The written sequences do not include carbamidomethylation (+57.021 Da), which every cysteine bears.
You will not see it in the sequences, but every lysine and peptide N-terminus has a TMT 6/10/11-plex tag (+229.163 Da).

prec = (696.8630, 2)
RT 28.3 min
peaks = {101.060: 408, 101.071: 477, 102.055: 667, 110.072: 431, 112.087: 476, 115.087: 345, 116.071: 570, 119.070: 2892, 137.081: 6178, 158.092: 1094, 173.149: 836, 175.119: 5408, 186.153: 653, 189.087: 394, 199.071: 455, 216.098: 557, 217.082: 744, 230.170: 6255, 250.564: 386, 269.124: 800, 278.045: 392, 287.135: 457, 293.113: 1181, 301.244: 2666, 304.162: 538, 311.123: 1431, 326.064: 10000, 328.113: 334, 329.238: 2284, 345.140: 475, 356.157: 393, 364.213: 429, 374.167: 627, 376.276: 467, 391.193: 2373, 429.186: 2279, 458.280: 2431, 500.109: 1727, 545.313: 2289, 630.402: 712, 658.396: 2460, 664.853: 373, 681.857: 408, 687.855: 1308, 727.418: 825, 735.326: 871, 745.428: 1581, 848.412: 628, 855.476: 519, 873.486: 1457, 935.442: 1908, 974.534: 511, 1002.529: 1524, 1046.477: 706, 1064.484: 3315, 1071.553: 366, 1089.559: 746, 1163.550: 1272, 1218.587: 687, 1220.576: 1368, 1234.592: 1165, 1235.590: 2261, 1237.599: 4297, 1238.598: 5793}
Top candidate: VESLSQESER
Conf.: 99%
Alternative assignments: none found
Intensity explained: 48% | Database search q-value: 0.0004
Fragment matches:
101.07  imm(Q)
102.06  imm(E)
112.09  imm(R-NH3)
158.09  y1-NH3
175.12  y1
230.17  intact tag
287.14  y2-NH3
301.24  a1
304.16  y2
329.24  b1
345.14  internal SQE
374.17  y3-NH3
391.19  y3
458.28  b2
545.31  b3
630.40  a4
658.40  b4
687.86  precursor-H2O++
727.42  b5-H2O
735.33  y6
745.43  b5
848.41  y7
855.48  b6-H2O
873.49  b6
935.44  y8
974.53  a7
1002.53  b7
1046.48  y9-H2O
1064.48  y9
1071.55  b8-H2O
1089.56  b8

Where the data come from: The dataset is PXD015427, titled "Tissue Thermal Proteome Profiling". Sample source (organism): Rattus norvegicus. Proteolysis: trypsin. MS2 spectra: HCD, acquired on Q Exactive.